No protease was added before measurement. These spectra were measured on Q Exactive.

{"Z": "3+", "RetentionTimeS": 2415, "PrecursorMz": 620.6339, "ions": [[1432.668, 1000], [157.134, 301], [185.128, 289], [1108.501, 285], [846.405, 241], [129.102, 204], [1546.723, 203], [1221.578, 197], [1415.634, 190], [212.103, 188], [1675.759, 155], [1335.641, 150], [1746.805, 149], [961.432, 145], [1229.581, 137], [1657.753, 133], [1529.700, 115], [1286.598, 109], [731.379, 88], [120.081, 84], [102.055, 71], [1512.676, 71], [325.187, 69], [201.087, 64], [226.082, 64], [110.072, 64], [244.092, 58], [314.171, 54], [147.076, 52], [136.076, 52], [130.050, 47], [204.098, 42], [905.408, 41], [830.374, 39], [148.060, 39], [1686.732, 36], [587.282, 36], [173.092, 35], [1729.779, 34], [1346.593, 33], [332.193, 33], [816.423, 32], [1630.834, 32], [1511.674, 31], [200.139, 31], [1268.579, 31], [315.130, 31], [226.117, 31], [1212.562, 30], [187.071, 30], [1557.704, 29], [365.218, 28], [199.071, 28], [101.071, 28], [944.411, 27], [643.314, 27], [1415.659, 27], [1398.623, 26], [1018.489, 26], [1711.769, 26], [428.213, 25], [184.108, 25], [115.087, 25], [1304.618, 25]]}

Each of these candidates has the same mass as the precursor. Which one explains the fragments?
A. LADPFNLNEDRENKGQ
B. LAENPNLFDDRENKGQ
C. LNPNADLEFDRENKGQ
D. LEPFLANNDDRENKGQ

Answer: B
The b and y ion matches total 9 for A, 16 for B, 8 for C and 8 for D.

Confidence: almost certain, 99%
Marked peaks: 147.076 y1 +Q, 204.098 y2 +G, 332.193 y3 +K, 731.379 y6 +REN, 846.405 y7 +D, 961.432 y8 +D, 1108.501 y9 +F, 1221.578 y10 +L, 1432.668 y12 +PN, 1546.723 y13 +N, 1675.759 y14 +E, 1746.805 y15 +A, 185.128 b2 +LA, 314.171 b3 +E, 428.213 b4 +N, 643.314 b11++, 130.050 y1-NH3, 187.071 y2-NH3, 944.411 y8-NH3, 1415.659 y12-NH3, 1529.700 y13-NH3, 1657.753 y14-H2O, 1729.779 y15-NH3, 1268.579 b11-NH3, 1511.674 b13-NH3, 157.134 a2, 173.092 internal AE-CO, 184.108 internal NP-CO, 201.087 internal AE, 212.103 internal NP, 226.082 internal EN-H2O, 244.092 internal EN, 315.130 internal AEN, 325.187 internal PNL, 587.282 internal PNLFD, 101.071 imm Q, 102.055 imm E, 120.081 imm F